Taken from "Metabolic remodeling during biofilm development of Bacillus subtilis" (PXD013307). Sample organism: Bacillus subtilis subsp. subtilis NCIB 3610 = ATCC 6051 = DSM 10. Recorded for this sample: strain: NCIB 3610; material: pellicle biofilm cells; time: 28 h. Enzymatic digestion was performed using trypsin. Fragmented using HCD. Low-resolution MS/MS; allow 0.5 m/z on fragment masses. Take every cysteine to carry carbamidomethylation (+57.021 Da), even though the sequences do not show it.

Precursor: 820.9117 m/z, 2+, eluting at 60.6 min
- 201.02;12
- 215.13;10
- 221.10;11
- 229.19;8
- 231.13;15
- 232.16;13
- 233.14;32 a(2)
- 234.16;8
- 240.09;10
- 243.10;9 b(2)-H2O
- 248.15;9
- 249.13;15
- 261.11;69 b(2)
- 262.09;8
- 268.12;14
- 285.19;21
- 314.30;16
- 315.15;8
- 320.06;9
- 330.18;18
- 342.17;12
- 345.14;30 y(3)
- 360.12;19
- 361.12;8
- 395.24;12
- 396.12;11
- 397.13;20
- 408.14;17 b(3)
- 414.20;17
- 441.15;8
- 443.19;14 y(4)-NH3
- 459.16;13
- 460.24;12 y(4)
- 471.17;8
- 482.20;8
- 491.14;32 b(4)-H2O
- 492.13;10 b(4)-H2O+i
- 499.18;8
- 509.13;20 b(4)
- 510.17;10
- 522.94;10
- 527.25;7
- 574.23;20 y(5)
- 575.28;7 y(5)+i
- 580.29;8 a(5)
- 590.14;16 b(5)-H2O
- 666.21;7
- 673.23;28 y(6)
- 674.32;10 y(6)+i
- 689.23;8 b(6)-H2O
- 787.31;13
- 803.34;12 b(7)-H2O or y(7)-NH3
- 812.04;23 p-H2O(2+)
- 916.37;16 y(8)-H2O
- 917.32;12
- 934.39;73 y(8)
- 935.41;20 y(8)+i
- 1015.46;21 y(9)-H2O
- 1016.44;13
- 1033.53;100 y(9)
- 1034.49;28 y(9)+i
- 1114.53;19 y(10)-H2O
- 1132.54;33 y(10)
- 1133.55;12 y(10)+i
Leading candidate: MEFTVVNFVNDLGR
Probability: 0.99
Alternative assignments: none in contention
Share of listed intensity explained: 62%
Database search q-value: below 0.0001
From protein: SPbeta prophage-derived uncharacterized protein YopA (yopA, O31937)
Species: Bacillus subtilis
Measured neutral mass: 1639.809 Da
Residues the ladder does not order: M1-E2, N7-F8, L12-R14